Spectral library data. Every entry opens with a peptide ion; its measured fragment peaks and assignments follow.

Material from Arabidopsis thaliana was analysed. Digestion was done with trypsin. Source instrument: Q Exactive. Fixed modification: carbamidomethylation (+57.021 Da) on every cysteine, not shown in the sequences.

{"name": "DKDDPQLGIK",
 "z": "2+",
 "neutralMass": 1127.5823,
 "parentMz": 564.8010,
 "mass_to_charge": [120.082,129.103,130.087,136.076,147.113,173.129,175.120,184.109,198.124,199.108,201.124,209.093,226.120,227.101,233.130,239.115,244.130,260.198,317.220,339.205,341.146,359.158,387.151,396.224,430.304,456.174,474.186,502.255,507.287,509.311,512.279,626.280,655.417,692.340,699.302,723.325,770.444,810.365,869.403,885.472],
 "h": [0.16,1.00,0.20,0.08,0.31,0.05,0.14,0.11,0.07,0.05,0.06,0.22,0.49,0.06,0.05,0.09,0.14,0.05,0.19,0.08,0.11,0.17,0.06,0.09,0.18,0.09,0.21,0.05,0.11,0.08,0.06,0.10,0.99,0.08,0.06,0.06,0.22,0.07,0.08,0.52],
 "annotation": ["","y1-18","y1-17","","y1","","","","","","","","b2-18","b2-17","","","b2","y2","y3","int PQL","b3-18","b3","","int PQLG","y4","b4-18","b4","","y9^2","int PQLGI","","","y6","","b6","","y7","","b8","y8"]}
Reliability: near certain